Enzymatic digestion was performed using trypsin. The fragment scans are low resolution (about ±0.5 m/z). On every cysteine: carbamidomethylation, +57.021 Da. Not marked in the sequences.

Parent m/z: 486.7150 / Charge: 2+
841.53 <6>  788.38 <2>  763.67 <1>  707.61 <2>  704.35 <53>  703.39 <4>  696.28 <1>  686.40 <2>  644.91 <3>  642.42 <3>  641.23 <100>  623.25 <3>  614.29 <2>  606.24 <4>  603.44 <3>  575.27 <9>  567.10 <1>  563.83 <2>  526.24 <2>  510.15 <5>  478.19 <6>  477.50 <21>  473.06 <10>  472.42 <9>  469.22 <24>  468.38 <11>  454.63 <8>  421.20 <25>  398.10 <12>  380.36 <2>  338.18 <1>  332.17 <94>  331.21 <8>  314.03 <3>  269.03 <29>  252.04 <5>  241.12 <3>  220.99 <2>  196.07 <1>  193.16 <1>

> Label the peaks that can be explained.
ion	m/z
y(2)	332.17
y(4)	575.27
y(5)	704.35
y(6)	841.53
y(6)^2+	421.20
b(2)	269.03
b(3)	398.10
b(4)	526.24
b(5)	641.23
y(5)-H2O	686.40
b(2)-NH3	252.04
b(5)-H2O	623.25
a(2)	241.12
parent-H2O^2+	477.50
b(5) 13C	642.42

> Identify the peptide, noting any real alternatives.
MHEQDFR(+10.01)
How sure: high, 99%

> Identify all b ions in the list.
b2, b3, b4 and b5.